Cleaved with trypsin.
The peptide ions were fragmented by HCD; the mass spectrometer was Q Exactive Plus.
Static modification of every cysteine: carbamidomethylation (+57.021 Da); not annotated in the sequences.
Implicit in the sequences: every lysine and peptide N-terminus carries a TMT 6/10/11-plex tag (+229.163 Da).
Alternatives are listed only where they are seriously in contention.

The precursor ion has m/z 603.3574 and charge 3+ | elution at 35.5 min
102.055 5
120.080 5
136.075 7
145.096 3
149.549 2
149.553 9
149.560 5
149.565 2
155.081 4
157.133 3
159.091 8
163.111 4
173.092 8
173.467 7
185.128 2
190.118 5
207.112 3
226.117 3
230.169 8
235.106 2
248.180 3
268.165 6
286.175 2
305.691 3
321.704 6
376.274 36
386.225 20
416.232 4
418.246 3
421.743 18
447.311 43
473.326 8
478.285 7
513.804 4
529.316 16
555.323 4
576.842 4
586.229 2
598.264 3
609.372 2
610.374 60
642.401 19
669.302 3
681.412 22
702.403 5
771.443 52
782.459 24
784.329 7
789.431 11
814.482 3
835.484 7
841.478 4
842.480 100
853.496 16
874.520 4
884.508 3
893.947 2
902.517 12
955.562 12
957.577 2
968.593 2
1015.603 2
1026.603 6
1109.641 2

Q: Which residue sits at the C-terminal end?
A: K, that is, lysine.

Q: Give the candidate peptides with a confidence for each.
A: ADLLEAIATAYAK (0.99)

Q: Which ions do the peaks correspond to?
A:
m/z 102.055: E immonium
m/z 136.075: Y immonium
m/z 145.096: int(AT-CO)
m/z 155.081: int(AT-H2O)
m/z 157.133: int(AI-CO)
m/z 173.092: int(AT)
m/z 185.128: int(AI)
m/z 207.112: int(AY-CO)
m/z 230.169: intact tag
m/z 235.106: int(AY)
m/z 268.165: int(IAT-H2O)
m/z 286.175: int(IAT)
m/z 305.691: y3 2+
m/z 376.274: y1
m/z 416.232: b2
m/z 418.246: y6-H2O 2+
m/z 447.311: y2
m/z 529.316: b3
m/z 610.374: y3
m/z 642.401: b4
m/z 681.412: y4
m/z 771.443: b5
m/z 782.459: y5
m/z 814.482: a6
m/z 835.484: y6-H2O
m/z 842.480: b6
m/z 853.496: y6
m/z 955.562: b7
m/z 1026.603: b8
m/z 1109.641: b9-H2O

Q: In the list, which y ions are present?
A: y1, y2, y3, y4, y5 and y6.